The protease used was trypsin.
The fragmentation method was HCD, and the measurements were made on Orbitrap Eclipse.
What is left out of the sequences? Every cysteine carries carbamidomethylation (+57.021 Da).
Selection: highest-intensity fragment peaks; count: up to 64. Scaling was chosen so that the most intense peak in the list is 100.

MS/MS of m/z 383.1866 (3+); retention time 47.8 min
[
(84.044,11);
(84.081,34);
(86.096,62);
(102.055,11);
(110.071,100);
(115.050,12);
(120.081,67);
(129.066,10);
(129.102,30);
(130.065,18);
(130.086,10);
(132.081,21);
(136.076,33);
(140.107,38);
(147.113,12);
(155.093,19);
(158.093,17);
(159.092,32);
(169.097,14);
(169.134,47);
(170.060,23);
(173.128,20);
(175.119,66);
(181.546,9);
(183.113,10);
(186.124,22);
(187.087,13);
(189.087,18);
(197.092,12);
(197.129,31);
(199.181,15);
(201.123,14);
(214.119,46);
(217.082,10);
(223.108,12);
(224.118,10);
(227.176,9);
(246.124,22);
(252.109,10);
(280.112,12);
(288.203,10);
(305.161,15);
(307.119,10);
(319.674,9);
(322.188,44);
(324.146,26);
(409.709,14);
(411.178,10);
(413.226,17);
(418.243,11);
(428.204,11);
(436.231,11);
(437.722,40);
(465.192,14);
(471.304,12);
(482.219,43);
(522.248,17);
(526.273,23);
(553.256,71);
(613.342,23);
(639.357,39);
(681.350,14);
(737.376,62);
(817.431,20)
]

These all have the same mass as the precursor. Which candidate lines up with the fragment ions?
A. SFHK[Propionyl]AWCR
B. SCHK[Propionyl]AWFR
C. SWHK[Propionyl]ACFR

Final answer: C, SWHK[Propionyl]ACFR. Match counts for b and y ions: 1 for A, 2 for B and 7 for C.

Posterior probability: 90%
Ions assigned: 110.071 [Imm-H], 120.081 [Imm-F], 158.093 [y1-17], 159.092 [Imm-W], 175.119 [y1], 246.124 [a2], 305.161 [y2-17], 322.188 [y2], 324.146 [internal WH], 411.178 [b3], 437.722 [y6(2+)], 465.192 [y3-17], 482.219 [y3], 522.248 [y7-17(2+)], 553.256 [y4], 737.376 [y5]